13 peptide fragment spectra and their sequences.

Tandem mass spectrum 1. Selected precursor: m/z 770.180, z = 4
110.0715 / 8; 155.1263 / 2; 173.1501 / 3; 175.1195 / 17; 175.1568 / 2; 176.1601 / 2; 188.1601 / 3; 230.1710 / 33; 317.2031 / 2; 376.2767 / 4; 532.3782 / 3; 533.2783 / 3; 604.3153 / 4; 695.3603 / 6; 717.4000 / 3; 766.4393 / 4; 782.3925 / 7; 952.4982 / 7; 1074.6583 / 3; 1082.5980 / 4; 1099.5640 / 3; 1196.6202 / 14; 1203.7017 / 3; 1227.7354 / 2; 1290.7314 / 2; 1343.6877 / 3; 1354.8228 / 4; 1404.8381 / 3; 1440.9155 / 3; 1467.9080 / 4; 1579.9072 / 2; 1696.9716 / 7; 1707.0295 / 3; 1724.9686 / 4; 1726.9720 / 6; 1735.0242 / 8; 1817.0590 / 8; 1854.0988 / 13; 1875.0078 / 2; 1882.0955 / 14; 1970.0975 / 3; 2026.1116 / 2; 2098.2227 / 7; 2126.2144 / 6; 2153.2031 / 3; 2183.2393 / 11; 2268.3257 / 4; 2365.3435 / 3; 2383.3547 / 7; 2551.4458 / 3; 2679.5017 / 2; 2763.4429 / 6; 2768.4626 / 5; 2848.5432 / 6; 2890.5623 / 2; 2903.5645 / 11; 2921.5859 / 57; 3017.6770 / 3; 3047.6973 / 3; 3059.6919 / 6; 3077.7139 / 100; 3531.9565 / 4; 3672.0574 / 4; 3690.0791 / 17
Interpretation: [+229.1629]-SSEAIK[+229.1629]ESSK[+229.1629]FPFGISPAQSHR
Confidence: 99%
Monoisotopic mass: 3076.6914 Da | Explained intensity: 59% | Source protein: AT-rich interactive domain-containing protein 1A (ARID1A, O14497)
Ions assigned: {"110.0715": "imm H", "175.1195": "y1", "230.1710": "intact tag", "317.2031": "b1", "533.2783": "b3", "604.3153": "b4", "695.3603": "y6", "717.4000": "b5", "782.3925": "y7", "952.4982": "y9", "1074.6583": "b6", "1099.5640": "y10", "1196.6202": "y11", "1203.7017": "b7", "1290.7314": "b8", "1343.6877": "y12", "1707.0295": "a10", "1735.0242": "b10", "1854.0988": "a11", "1875.0078": "y15", "1882.0955": "b11", "2098.2227": "a13", "2126.2144": "b13", "2183.2393": "b14", "2365.3435": "b16-H2O", "2383.3547": "b16", "2551.4458": "b18", "2679.5017": "b19", "3077.7139": "precursor"}

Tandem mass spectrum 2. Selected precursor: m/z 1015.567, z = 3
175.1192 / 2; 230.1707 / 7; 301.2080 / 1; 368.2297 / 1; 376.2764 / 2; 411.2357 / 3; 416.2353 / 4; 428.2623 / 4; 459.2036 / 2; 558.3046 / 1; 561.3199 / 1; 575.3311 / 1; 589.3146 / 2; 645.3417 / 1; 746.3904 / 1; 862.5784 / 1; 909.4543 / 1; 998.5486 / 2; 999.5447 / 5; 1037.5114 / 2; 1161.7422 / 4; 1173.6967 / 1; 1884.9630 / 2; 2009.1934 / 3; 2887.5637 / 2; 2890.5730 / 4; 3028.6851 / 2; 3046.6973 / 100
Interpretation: [+229.1629]-ADTQTYQPYNK[+229.1629]DWIK[+229.1629]EK[+229.1629]
Confidence: 90%
Monoisotopic mass: 3043.6790 Da | Explained intensity: 16% | Source protein: Enhancer of rudimentary homolog (ERH, P84090)
Ions assigned: {"230.1707": "intact tag", "301.2080": "b1", "376.2764": "y1", "416.2353": "b2", "645.3417": "b4", "746.3904": "b5", "862.5784": "y3", "909.4543": "b6", "1037.5114": "b7", "1161.7422": "y5"}

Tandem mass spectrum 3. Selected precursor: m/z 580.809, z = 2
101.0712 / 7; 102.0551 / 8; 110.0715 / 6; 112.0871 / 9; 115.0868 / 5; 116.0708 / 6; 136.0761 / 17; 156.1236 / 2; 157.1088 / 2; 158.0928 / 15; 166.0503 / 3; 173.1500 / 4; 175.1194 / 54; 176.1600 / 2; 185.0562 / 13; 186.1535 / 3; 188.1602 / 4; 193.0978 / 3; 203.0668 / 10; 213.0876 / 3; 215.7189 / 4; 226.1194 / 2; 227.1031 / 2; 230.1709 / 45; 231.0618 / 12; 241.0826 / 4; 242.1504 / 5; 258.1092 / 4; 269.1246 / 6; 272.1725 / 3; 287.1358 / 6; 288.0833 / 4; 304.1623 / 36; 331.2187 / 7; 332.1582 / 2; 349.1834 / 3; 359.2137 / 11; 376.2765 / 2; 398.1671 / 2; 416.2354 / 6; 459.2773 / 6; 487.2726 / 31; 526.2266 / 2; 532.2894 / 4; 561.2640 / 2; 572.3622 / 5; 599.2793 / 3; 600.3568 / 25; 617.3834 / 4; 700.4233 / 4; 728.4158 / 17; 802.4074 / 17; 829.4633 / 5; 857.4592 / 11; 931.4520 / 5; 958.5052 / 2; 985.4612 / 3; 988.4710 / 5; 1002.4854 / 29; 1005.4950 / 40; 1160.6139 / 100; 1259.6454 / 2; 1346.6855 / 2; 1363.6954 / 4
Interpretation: [+229.1629]-EGALQEER
Confidence: 99%
Monoisotopic mass: 1159.6036 Da | Explained intensity: 65% | Source protein: FYVE and coiled-coil domain-containing protein 1 (FYCO1, Q9BQS8)
Ions assigned: {"101.0712": "imm Q", "102.0551": "imm E", "112.0871": "imm R-NH3", "157.1088": "y1-H2O", "158.0928": "y1-NH3", "175.1194": "y1", "230.1709": "intact tag", "242.1504": "int GAL", "287.1358": "y2-NH3", "304.1623": "y2", "331.2187": "a1", "359.2137": "b1", "416.2354": "b2", "459.2773": "a3", "487.2726": "b3", "561.2640": "y4", "572.3622": "a4", "600.3568": "b4", "700.4233": "a5", "728.4158": "b5", "802.4074": "y7", "829.4633": "a6", "857.4592": "b6", "1160.6139": "precursor"}

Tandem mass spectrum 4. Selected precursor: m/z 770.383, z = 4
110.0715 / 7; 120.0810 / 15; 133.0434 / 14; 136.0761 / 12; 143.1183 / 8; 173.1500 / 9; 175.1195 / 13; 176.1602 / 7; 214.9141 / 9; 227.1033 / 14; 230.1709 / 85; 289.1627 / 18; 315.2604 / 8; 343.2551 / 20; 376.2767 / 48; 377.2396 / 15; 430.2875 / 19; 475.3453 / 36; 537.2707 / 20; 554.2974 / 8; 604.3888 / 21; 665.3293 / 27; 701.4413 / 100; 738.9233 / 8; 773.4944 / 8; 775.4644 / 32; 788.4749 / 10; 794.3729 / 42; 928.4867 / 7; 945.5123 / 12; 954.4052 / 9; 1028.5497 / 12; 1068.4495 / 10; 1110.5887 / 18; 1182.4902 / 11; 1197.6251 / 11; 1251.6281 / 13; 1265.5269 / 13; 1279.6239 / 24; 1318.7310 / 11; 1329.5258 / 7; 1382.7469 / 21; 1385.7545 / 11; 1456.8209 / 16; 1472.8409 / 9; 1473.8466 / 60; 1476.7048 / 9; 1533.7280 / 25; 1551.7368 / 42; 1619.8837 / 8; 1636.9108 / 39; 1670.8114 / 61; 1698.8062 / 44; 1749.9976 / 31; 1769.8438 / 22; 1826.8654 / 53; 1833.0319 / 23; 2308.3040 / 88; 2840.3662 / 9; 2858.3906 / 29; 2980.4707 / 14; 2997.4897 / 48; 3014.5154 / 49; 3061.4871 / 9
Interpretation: [+229.1629]-FC[+57.0215]QEC[+57.0215]NNM[+15.9949]LYPK[+229.1629]EDK[+229.1629]ENR
Confidence: 99%
Monoisotopic mass: 3077.4977 Da | Explained intensity: 34% | Source protein: DNA-directed RNA polymerase II subunit RPB9 (POLR2I, P36954)
Ions assigned: {"120.0810": "imm F", "133.0434": "imm C(cam)", "136.0761": "imm Y", "175.1195": "y1", "230.1709": "intact tag", "289.1627": "y2", "377.2396": "b1", "537.2707": "b2", "665.3293": "b3", "775.4644": "y4", "794.3729": "b4", "954.4052": "b5", "1068.4495": "b6", "1182.4902": "b7", "1265.5269": "b8-CH4SO", "1329.5258": "b8", "1456.8209": "y8-NH3", "1473.8466": "y8", "1619.8837": "y9-NH3", "1636.9108": "y9", "1749.9976": "y10", "1833.0319": "y11-CH4SO"}

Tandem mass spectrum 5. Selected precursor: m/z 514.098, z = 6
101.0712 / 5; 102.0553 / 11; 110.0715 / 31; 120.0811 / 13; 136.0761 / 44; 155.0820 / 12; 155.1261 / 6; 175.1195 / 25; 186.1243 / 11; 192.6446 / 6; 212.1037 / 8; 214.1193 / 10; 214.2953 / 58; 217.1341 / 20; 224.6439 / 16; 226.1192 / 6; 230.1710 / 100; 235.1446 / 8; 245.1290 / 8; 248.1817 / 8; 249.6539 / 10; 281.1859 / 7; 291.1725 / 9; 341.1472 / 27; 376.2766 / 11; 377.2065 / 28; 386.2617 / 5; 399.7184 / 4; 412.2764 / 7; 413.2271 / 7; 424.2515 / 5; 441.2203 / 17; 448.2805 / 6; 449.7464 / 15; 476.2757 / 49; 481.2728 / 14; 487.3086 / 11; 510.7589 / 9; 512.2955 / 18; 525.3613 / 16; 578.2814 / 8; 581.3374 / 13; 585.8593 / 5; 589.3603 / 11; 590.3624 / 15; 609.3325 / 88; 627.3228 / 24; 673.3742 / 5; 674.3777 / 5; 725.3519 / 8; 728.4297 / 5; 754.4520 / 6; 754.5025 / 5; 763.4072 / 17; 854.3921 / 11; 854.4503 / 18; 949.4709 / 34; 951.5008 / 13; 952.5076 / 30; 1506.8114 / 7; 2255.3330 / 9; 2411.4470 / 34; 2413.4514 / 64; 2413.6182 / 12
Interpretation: [+229.1629]-GHGQPGADAEK[+229.1629]PFYVNVEFHHER
Confidence: 99%
Monoisotopic mass: 3078.5466 Da | Explained intensity: 44% | Source protein: Breakpoint cluster region protein (BCR, P11274)
Ions assigned: {"101.0712": "imm Q", "102.0553": "imm E", "110.0715": "imm H", "120.0811": "imm F", "136.0761": "imm Y", "175.1195": "y1", "226.1192": "int PGA", "230.1710": "intact tag", "341.1472": "int PGAD", "424.2515": "b2", "441.2203": "y3", "481.2728": "b3", "510.7589": "b9++", "578.2814": "y4", "581.3374": "a4", "609.3325": "b4", "673.3742": "int DAEK[+229.1629]", "725.3519": "y5", "763.4072": "b6", "854.3921": "y6", "949.4709": "b8", "1506.8114": "b11"}

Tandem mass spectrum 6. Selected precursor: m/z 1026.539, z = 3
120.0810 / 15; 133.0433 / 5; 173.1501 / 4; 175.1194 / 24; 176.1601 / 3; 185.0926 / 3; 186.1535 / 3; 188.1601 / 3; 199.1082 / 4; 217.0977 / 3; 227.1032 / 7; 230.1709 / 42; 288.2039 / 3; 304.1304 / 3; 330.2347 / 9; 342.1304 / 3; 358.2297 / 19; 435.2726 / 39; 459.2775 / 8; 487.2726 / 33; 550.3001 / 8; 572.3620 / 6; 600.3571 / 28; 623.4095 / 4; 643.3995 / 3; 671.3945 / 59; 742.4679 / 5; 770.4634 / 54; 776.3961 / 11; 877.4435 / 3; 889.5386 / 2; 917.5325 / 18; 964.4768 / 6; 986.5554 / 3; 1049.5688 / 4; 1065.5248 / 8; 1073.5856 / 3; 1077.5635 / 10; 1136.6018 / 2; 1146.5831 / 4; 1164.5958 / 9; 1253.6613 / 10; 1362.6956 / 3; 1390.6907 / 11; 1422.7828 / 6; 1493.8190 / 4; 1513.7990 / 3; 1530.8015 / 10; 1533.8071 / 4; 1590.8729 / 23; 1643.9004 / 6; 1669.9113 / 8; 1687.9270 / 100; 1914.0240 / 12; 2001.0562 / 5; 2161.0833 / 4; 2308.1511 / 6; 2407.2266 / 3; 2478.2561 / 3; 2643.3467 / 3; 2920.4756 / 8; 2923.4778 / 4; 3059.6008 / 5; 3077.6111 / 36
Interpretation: [+229.1629]-QELAVFC[+57.0215]SPEPPAK[+229.1629]TSTPEDFIR
Confidence: 99%
Monoisotopic mass: 3076.5945 Da | Explained intensity: 90% | Source protein: Talin-1 (TLN1, Q9Y490)
Ions assigned: {"120.0810": "imm F", "133.0433": "imm C(cam)", "175.1194": "y1", "185.0926": "int SP", "199.1082": "int TP", "227.1032": "int PE", "230.1709": "intact tag", "288.2039": "y2", "330.2347": "a1", "342.1304": "int PED", "358.2297": "b1", "435.2726": "y3", "459.2775": "a2", "487.2726": "b2", "550.3001": "y4", "572.3620": "a3", "600.3571": "b3", "623.4095": "int PPAK[+229.1629]", "643.3995": "a4", "671.3945": "b4", "742.4679": "a5", "770.4634": "b5", "776.3961": "y6", "877.4435": "y7", "889.5386": "a6", "917.5325": "b6", "964.4768": "y8", "1049.5688": "a7", "1065.5248": "y9", "1077.5635": "b7", "1136.6018": "a8", "1146.5831": "b8-H2O", "1164.5958": "b8", "1362.6956": "a10", "1390.6907": "b10", "1422.7828": "y10", "1493.8190": "y11", "1590.8729": "y12", "1669.9113": "y13-H2O", "1687.9270": "y13", "1914.0240": "y15", "2001.0562": "y16", "2161.0833": "y17", "2308.1511": "y18", "2407.2266": "y19", "2478.2561": "y20", "2643.3467": "b20", "3077.6111": "precursor"}

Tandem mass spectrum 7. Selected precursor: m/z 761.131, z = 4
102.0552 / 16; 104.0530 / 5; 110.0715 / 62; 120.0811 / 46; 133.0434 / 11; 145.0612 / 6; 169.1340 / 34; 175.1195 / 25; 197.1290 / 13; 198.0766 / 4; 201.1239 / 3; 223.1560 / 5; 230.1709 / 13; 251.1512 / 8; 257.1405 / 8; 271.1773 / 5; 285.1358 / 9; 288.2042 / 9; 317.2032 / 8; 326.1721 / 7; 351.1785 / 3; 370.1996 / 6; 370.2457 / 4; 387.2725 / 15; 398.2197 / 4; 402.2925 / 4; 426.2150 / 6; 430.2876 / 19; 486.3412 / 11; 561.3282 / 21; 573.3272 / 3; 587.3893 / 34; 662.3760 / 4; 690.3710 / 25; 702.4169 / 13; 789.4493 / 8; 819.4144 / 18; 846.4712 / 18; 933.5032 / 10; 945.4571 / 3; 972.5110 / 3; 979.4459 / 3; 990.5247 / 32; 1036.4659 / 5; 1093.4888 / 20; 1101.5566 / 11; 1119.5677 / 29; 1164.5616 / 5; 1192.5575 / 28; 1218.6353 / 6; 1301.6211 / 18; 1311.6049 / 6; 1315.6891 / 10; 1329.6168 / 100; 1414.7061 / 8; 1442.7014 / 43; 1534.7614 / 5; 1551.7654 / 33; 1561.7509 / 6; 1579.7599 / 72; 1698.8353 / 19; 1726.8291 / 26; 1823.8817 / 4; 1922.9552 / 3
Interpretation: [+229.1629]-SIMEEC[+57.0215]GGVHIHFPVEGSGSDTVVIR
Confidence: 99%
Monoisotopic mass: 3040.4949 Da | Explained intensity: 97% | Source protein: Vigilin (HDLBP, Q00341)
Ions assigned: {"102.0552": "imm E", "104.0530": "imm M", "110.0715": "imm H", "120.0811": "imm F", "133.0434": "imm C(cam)", "145.0612": "int GS", "169.1340": "int PV-CO", "175.1195": "y1", "197.1290": "int PV", "201.1239": "int TV", "223.1560": "int HI-CO", "230.1709": "intact tag", "251.1512": "int HI", "257.1405": "int HF-CO", "271.1773": "y2-NH3", "285.1358": "int HF", "288.2042": "y2", "317.2032": "b1", "326.1721": "int PVE", "351.1785": "int GGVH", "370.2457": "y3-NH3", "387.2725": "y3", "398.2197": "int IHF", "402.2925": "a2", "430.2876": "b2", "486.3412": "y4", "561.3282": "b3", "587.3893": "y5", "662.3760": "a4", "690.3710": "b4", "702.4169": "y6", "789.4493": "y7", "819.4144": "b5", "846.4712": "y8", "933.5032": "y9", "972.5110": "y10-H2O", "979.4459": "b6", "990.5247": "y10", "1036.4659": "b7", "1093.4888": "b8", "1101.5566": "y11-H2O", "1119.5677": "y11", "1164.5616": "a9", "1192.5575": "b9", "1218.6353": "y12", "1301.6211": "a10", "1311.6049": "b10-H2O", "1315.6891": "y13", "1329.6168": "b10", "1414.7061": "a11", "1442.7014": "b11", "1551.7654": "a12", "1561.7509": "b12-H2O", "1579.7599": "b12", "1698.8353": "a13", "1726.8291": "b13", "1823.8817": "b14", "1922.9552": "b15"}

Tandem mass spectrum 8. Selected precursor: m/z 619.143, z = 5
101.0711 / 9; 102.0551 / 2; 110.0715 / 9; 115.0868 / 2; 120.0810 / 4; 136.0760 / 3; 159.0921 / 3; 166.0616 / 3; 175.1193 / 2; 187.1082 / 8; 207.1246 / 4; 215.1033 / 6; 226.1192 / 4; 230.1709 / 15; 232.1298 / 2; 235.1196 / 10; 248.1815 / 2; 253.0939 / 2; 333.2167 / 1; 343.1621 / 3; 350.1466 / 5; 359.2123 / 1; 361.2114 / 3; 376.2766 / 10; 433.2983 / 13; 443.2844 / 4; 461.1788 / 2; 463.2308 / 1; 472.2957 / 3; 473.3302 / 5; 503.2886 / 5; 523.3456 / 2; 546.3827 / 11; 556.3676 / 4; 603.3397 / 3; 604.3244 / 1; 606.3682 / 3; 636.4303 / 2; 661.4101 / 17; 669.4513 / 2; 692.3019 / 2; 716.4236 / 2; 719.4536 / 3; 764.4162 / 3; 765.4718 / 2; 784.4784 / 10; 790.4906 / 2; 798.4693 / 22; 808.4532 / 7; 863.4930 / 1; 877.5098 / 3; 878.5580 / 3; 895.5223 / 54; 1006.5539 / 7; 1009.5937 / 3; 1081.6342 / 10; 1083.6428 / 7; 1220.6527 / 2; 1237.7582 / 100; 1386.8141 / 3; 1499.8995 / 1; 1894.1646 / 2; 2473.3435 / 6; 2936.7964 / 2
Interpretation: [+229.1629]-NVLLDPQLVPGGGASEM[+15.9949]AVAHALTEK[+229.1629]
Confidence: 85%
Monoisotopic mass: 3090.6789 Da | Explained intensity: 17% | Source protein: T-complex protein 1 subunit gamma (CCT3, P49368)
Ions assigned: {"101.0711": "imm Q", "102.0551": "imm E", "110.0715": "imm H", "230.1709": "intact tag", "376.2766": "y1", "443.2844": "b2", "556.3676": "b3", "606.3682": "y3", "669.4513": "b4", "719.4536": "y4", "784.4784": "b5", "790.4906": "y5", "1009.5937": "b7"}

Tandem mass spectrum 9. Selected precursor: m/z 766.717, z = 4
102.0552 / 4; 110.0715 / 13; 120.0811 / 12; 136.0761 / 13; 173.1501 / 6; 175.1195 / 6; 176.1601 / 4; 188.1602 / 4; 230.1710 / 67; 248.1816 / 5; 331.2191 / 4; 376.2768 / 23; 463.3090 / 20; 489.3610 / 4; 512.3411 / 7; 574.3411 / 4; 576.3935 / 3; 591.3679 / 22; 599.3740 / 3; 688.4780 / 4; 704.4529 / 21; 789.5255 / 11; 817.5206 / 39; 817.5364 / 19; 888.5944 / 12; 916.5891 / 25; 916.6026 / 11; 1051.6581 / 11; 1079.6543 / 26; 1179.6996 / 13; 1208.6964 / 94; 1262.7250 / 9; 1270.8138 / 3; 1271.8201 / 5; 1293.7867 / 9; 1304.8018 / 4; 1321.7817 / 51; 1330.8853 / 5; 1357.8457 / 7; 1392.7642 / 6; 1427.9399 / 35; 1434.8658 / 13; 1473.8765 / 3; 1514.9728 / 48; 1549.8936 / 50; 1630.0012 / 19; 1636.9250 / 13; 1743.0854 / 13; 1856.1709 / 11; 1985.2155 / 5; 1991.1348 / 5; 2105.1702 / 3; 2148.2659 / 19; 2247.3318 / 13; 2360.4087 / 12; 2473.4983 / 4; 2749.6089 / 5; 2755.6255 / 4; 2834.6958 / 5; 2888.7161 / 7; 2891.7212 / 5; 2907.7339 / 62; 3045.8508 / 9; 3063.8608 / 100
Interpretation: [+229.1629]-TK[+229.1629]EVYELLDSPGK[+229.1629]VLLQSK[+229.1629]
Confidence: 99%
Monoisotopic mass: 3062.8403 Da | Explained intensity: 81% | Source protein: Bifunctional phosphoribosylaminoimidazole carboxylase/phosphoribosylaminoimidazole succinocarboxamide synthetase (PAICS, P22234)
Ions assigned: {"102.0552": "imm E", "136.0761": "imm Y", "230.1710": "intact tag", "331.2191": "b1", "376.2768": "y1", "463.3090": "y2", "512.3411": "int PGK[+229.1629]", "574.3411": "y3-NH3", "591.3679": "y3", "599.3740": "int SPGK[+229.1629]", "688.4780": "b2", "704.4529": "y4", "789.5255": "a3", "817.5206": "b3", "817.5364": "y5", "888.5944": "a4", "916.5891": "b4", "916.6026": "y6", "1051.6581": "a5", "1079.6543": "b5", "1179.6996": "y17-H2O++", "1208.6964": "b6", "1293.7867": "a7", "1321.7817": "b7", "1330.8853": "y8", "1427.9399": "y9", "1434.8658": "b8", "1514.9728": "y10", "1549.8936": "b9", "1630.0012": "y11", "1636.9250": "b10", "1743.0854": "y12", "1856.1709": "y13", "1985.2155": "y14", "2148.2659": "b13", "2247.3318": "b14", "2360.4087": "b15", "2473.4983": "b16", "3063.8608": "precursor"}

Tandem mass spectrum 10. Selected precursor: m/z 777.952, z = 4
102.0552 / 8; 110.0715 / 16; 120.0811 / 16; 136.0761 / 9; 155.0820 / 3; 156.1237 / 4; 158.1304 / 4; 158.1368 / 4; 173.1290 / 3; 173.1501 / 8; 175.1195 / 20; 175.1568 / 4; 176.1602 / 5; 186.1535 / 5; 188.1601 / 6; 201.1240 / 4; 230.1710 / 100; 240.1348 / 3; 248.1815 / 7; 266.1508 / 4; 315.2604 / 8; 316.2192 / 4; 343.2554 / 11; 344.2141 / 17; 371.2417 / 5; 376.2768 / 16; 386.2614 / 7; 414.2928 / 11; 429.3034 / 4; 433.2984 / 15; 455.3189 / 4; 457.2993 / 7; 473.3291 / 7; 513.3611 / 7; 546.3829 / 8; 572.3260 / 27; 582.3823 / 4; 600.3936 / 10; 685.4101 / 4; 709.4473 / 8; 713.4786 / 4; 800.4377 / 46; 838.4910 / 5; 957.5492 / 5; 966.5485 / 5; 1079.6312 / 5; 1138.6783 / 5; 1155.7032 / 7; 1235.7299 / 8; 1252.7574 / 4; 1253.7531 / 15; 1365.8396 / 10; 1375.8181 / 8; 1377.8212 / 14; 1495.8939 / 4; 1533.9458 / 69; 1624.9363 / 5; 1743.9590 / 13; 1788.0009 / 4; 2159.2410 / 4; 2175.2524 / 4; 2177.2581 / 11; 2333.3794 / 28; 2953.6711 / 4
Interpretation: [+229.1629]-IAVSIEDEANK[+229.1629]DLPPAALLYRPVR
Confidence: 90%
Monoisotopic mass: 3107.7749 Da | Explained intensity: 35% | Source protein: Constitutive coactivator of PPAR-gamma-like protein 1 (FAM120A, Q9NZB2)
Ions assigned: {"102.0552": "imm E", "136.0761": "imm Y", "175.1195": "y1", "230.1710": "intact tag", "315.2604": "a1", "343.2554": "b1", "371.2417": "y3", "414.2928": "b2", "513.3611": "b3", "582.3823": "b4-H2O", "600.3936": "b4", "713.4786": "b5", "957.5492": "b7", "1138.6783": "y10-NH3", "1155.7032": "y10", "1235.7299": "y11-NH3", "1252.7574": "y11", "1365.8396": "y12", "1743.9590": "b12"}

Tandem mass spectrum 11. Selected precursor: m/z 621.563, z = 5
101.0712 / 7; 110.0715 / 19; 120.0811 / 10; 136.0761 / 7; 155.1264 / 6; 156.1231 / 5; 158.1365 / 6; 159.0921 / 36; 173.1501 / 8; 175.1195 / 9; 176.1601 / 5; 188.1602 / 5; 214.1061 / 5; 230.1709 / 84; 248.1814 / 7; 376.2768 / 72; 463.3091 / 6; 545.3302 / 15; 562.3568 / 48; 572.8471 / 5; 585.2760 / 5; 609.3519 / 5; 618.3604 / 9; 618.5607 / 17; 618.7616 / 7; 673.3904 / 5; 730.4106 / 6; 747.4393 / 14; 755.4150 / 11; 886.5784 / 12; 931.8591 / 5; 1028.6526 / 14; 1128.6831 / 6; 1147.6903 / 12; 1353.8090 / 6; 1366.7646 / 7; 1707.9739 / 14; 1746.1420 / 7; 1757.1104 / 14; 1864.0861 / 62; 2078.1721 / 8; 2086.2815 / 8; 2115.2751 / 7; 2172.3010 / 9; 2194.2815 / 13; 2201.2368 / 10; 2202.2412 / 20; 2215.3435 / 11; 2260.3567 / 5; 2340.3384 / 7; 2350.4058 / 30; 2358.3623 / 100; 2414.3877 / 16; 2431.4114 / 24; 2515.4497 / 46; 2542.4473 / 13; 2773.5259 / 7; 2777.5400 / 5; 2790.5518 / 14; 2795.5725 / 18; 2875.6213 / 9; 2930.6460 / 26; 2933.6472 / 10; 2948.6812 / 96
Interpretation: [+229.1629]-AK[+229.1629]VEFNIRK[+229.1629]PNEGADGQWK[+229.1629]
Confidence: 90%
Monoisotopic mass: 3102.7750 Da | Explained intensity: 33% | Source protein: SERPINE1 mRNA-binding protein 1 (SERBP1, Q8NC51)
Ions assigned: {"101.0712": "imm Q", "120.0811": "imm F", "159.0921": "imm W", "230.1709": "intact tag", "376.2768": "y1", "545.3302": "y2-NH3", "562.3568": "y2", "673.3904": "y3-NH3", "730.4106": "y4-NH3", "747.4393": "y4", "886.5784": "b4", "1147.6903": "b6", "1757.1104": "b9-NH3", "2340.3384": "b15-NH3", "2414.3877": "b16", "2542.4473": "b17"}

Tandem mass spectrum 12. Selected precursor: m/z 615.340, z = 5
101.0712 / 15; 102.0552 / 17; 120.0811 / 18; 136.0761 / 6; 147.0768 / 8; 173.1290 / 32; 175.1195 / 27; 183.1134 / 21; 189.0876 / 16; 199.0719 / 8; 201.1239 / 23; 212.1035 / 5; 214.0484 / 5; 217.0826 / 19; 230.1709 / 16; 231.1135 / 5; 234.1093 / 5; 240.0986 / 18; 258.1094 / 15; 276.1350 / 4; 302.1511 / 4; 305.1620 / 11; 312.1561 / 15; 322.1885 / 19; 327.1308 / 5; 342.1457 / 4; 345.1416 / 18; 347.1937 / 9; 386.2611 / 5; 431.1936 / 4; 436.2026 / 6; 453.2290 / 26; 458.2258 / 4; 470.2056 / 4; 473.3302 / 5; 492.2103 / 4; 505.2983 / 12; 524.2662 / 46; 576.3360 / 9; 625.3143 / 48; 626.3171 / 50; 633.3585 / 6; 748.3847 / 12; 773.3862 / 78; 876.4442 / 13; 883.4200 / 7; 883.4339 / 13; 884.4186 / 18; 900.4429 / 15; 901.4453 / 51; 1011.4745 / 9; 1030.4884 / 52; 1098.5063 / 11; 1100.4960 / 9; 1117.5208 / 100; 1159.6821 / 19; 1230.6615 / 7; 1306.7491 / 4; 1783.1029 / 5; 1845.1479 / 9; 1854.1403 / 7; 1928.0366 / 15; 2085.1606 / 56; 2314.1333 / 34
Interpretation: [+229.1629]-AGFAGDQIPK[+229.1629]YC[+57.0215]FPNYVGRPK[+229.1629]
Confidence: 90%
Monoisotopic mass: 3071.6624 Da | Explained intensity: 12%
Ions assigned: {"101.0712": "imm Q", "120.0811": "imm F", "136.0761": "imm Y", "230.1709": "intact tag", "473.3302": "y2", "505.2983": "b3", "576.3360": "b4", "633.3585": "b5", "748.3847": "b6", "876.4442": "b7", "1159.6821": "y8", "1306.7491": "y9"}

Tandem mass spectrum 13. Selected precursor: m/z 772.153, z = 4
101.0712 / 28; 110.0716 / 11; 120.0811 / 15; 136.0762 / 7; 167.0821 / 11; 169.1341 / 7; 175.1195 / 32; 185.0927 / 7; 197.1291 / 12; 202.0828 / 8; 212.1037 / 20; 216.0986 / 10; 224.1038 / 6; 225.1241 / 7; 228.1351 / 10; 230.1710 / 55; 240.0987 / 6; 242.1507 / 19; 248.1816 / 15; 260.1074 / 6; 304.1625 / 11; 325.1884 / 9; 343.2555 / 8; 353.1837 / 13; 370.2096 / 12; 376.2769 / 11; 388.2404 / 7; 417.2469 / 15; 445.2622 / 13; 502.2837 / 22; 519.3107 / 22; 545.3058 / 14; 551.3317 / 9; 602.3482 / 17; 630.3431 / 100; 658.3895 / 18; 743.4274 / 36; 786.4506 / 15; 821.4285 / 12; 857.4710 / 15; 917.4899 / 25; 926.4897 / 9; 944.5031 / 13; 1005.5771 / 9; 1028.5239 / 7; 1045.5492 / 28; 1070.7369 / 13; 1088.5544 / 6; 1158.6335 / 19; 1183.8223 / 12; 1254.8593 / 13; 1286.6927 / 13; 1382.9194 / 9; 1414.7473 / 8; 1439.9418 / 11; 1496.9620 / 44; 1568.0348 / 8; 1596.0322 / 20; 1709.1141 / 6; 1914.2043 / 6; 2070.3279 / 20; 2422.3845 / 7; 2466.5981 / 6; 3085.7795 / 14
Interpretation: [+229.1629]-SAGGQLNSSGPSASQLQQLQMQLQLER
Confidence: 99%
Monoisotopic mass: 3084.5825 Da | Explained intensity: 61% | Source protein: E3 ubiquitin-protein ligase KCMF1 (KCMF1, Q9P0J7)
Ions assigned: {"101.0712": "imm Q", "167.0821": "int PS-H2O", "175.1195": "y1", "185.0927": "int PS", "202.0828": "int NS", "216.0986": "int SQ", "228.1351": "int LN", "230.1710": "intact tag", "242.1507": "int QL", "260.1074": "int QM", "304.1625": "y2", "370.2096": "int QLQ", "388.2404": "b2", "417.2469": "y3", "445.2622": "b3", "502.2837": "b4", "545.3058": "y4", "602.3482": "a5", "630.3431": "b5", "658.3895": "y5", "743.4274": "b6", "786.4506": "y6", "857.4710": "b7", "917.4899": "y7", "926.4897": "b8-H2O", "944.5031": "b8", "1028.5239": "y8-NH3", "1045.5492": "y8", "1088.5544": "b10", "1158.6335": "y9", "1286.6927": "y10", "1414.7473": "y11"}

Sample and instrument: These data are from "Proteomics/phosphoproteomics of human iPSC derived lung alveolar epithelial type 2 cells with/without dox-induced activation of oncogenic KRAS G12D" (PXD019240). The material is from Homo sapiens. Protease: trypsin. Measurements were performed with Q Exactive HF-X as the instrument. Fragment m/z values are singly charged equivalents where a charge could be assigned, and as recorded otherwise.